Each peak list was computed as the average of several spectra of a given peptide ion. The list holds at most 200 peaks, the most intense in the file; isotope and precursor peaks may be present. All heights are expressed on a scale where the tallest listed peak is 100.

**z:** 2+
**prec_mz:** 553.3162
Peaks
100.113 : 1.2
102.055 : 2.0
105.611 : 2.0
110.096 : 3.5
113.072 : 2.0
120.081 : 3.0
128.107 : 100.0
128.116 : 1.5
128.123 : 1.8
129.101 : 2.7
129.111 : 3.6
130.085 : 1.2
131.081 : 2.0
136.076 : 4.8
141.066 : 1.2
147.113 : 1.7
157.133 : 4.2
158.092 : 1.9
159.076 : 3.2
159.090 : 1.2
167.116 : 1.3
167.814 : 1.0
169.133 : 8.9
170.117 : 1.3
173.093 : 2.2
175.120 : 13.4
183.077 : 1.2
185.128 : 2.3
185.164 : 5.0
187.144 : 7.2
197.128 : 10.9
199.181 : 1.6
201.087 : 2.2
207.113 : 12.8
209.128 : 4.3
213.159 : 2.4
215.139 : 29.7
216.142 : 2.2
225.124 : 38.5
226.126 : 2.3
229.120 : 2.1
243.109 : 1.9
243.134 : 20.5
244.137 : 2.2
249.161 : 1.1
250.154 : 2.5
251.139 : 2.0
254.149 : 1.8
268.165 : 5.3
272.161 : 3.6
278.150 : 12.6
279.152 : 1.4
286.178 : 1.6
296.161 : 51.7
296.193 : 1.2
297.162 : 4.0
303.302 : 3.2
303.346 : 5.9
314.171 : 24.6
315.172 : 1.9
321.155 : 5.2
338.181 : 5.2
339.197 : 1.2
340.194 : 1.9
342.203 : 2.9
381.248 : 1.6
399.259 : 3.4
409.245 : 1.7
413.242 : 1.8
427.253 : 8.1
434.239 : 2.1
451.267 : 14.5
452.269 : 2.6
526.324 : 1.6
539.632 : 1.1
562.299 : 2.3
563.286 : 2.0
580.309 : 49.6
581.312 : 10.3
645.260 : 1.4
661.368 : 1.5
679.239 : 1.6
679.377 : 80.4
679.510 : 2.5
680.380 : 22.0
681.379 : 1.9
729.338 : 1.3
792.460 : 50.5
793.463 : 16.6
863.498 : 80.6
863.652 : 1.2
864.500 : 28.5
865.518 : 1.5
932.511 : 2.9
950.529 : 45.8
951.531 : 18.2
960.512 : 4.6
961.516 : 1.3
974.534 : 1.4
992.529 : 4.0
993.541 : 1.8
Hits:
#1 (+42.01)-LSALVEIYR 99%
Calculated monoisotopic mass: 1104.6179 Da
Bond coverage: 8 of 8
Protein: DNA-directed RNA polymerase subunit beta (rpoB, P0A8V2)
Residues: 360-368
Protein's organism: Escherichia coli
Residues whose order the peaks leave open: none
Fragment matches:
175.120: y1+
338.181: y2+
451.267: y3+
580.309: y4+
679.377: y5+
340.194: y5++
792.460: y6+
863.498: y7+
950.529: y8+
243.134: b2+
314.171: b3+
427.253: b4+
526.324: b5+
158.092: y1-NH3+
321.155: y2-NH3+
434.239: y3-NH3+
562.299: y4-H2O+
563.286: y4-NH3+
661.368: y5-H2O+
932.511: y8-H2O+
225.124: b2-H2O+
296.161: b3-H2O+
409.245: b4-H2O+
128.107: a1+
215.139: a2+
286.178: a3+
399.259: a4+
131.081: int SA-CO
141.066: int SA-H2O
157.133: int AL-CO
159.076: int SA
185.128: int AL
185.164: int LV-CO
213.159: int LV
229.120: int VE
254.149: int SAL-H2O
272.161: int SAL
342.203: int LVE
413.242: int ALVE
102.055: imm. E
129.111: imm. R
136.076: imm. Y
216.142: a2+ 13C
226.126: b2-H2O+ 13C
244.137: b2+ 13C
297.162: b3-H2O+ 13C
315.172: b3+ 13C
452.269: y3+ 13C
581.312: y4+ 13C
680.380: y5+ 13C
681.379: y5+ 13C2
793.463: y6+ 13C
864.500: y7+ 13C
951.531: y8+ 13C

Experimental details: Sample organism: Escherichia coli. Fragmentation by HCD.